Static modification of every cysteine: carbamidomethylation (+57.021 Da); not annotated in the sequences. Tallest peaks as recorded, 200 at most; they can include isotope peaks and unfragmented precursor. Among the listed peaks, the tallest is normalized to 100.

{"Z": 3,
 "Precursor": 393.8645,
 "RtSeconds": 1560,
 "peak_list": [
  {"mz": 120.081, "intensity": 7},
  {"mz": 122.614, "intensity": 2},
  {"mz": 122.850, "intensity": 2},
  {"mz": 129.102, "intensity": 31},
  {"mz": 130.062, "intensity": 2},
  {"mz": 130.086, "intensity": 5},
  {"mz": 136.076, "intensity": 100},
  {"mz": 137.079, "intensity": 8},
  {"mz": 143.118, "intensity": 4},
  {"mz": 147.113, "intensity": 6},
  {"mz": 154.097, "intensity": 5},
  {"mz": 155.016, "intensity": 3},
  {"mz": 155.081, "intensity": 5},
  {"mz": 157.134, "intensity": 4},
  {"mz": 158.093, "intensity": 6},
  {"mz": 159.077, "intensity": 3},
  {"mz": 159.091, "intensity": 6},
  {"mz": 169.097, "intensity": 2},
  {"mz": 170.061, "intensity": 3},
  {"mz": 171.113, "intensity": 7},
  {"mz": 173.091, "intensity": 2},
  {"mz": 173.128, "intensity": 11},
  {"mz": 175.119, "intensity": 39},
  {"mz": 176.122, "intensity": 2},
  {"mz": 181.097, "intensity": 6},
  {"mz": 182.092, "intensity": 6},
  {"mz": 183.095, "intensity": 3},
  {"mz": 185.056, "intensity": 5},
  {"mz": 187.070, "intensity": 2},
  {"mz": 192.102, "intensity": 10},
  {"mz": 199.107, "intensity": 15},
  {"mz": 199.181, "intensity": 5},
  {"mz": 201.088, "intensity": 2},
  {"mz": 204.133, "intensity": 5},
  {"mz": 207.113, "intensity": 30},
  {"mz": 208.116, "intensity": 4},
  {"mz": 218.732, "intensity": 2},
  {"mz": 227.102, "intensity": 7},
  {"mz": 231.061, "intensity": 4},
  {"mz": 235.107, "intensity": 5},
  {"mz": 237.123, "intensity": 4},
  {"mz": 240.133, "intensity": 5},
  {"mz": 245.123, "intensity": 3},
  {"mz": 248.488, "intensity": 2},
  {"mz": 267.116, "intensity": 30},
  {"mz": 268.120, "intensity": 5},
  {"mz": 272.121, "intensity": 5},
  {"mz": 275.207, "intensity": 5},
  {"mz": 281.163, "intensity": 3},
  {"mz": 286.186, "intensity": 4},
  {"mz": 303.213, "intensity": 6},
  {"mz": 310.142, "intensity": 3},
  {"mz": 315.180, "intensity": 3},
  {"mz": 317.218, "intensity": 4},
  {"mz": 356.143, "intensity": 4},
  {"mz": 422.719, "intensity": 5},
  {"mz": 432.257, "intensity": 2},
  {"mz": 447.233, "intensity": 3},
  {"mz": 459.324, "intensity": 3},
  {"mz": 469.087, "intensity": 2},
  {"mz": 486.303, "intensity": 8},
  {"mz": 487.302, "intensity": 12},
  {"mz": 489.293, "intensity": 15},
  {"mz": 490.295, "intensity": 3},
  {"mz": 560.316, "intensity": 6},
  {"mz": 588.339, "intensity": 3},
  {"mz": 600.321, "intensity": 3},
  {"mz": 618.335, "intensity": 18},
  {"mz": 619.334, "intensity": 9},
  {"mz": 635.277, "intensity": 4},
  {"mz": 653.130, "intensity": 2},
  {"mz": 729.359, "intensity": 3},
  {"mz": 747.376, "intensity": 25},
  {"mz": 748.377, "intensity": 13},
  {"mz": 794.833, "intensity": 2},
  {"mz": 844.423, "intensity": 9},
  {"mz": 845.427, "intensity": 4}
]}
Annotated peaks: [(175.12, "y(1)"), (303.21, "y(2)"), (489.29, "y(3)"), (618.34, "y(4)"), (747.38, "y(5)"), (844.42, "y(6)"), (422.72, "y(6)^2"), (235.11, "b(2)"), (158.09, "y(1)-17"), (286.19, "y(2)-17"), (600.32, "y(4)-18"), (207.11, "a(2)"), (171.11, "internal-TP-28"), (181.10, "internal-TP-18"), (199.11, "internal-TP"), (227.10, "internal-PE"), (315.18, "internal-WK"), (356.14, "internal-PEE"), (136.08, "imm(Y)"), (159.09, "imm(W)"), (137.08, "imm(Y) 13C"), (176.12, "y(1) 13C"), (208.12, "a(2) 13C"), (490.30, "y(3) 13C"), (619.33, "y(4) 13C"), (748.38, "y(5) 13C"), (845.43, "y(6) 13C")]
Possible peptides:
#1 AYTPEEWKR, almost certain
Molecular formula: C54H78N14O16; Error: -0.3 ppm; Matched intensity: 57%; Bonds covered: 7 of 8; Protein match: Morphoprotein (PMI3660, B4EXL0)

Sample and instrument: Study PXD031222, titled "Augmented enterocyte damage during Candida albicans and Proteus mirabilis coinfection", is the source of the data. Organisms in this study: Candida albicans and Proteus mirabilis HI4320. Sample details: strain: HI4320; medium: KBM cell culture medium; treatment: none (unconditioned medium); time: 5 h. Proteolysis was carried out with trypsin. Instrument used: Q Exactive HF.